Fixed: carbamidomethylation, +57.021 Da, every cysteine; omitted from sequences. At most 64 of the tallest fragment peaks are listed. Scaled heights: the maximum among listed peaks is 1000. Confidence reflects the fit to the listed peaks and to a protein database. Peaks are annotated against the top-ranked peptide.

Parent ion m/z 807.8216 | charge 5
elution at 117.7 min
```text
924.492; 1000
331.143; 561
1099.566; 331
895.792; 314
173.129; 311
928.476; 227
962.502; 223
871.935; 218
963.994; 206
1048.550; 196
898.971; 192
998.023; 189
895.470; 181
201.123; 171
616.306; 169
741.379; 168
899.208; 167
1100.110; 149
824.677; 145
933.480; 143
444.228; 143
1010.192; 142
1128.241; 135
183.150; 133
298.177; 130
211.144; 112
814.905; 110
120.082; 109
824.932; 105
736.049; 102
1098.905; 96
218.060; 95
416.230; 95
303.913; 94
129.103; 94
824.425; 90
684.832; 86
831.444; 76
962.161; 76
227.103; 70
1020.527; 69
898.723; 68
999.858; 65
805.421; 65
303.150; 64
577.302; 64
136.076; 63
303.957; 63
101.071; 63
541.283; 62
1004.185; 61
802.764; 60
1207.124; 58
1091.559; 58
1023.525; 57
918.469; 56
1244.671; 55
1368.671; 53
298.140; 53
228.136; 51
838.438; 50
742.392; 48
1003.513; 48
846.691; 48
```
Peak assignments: 331.143 = b3 | 962.502 = y25(3+) M+1 | 895.470 = y23(3+) | 444.228 = b4 | 1098.905 = y29(3+) | 218.060 = b2 | 416.230 = a4 | 129.103 = y1-H2O | 962.161 = y25(3+) | 1020.527 = b10-H2O | 999.858 = y26(3+) | 303.150 = a3 | 136.076 = Y immonium | 101.071 = Q immonium | 541.283 = b5 | 1207.124 = y20(2+) | 1023.525 = y27(3+) | 1244.671 = y10 | 838.438 = b8
Leading candidate: CGLLPISPEALSLGDVAYHDYHGILVDEEEKILIQK, 90%
Mods: only the fixed ones
Theoretical neutral mass: 4034.0711 Da
Precursor mass error: +0.1 ppm
Intensity explained: 25%
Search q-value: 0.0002
Species: Mus musculus
Neutral mass: 4034.072 Da
Residues whose order the peaks leave open: C1-G2, I6-S7, S12-L13, G14-V16, A17-V26, D27-K36

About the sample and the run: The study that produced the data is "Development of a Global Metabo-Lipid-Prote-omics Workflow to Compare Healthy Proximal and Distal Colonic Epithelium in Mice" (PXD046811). Sample species: Mus musculus. Conditions of this sample: genotype: wild type; health: healthy. For digestion, trypsin was used. Which instrument and fragmentation? Q Exactive HF-X and HCD.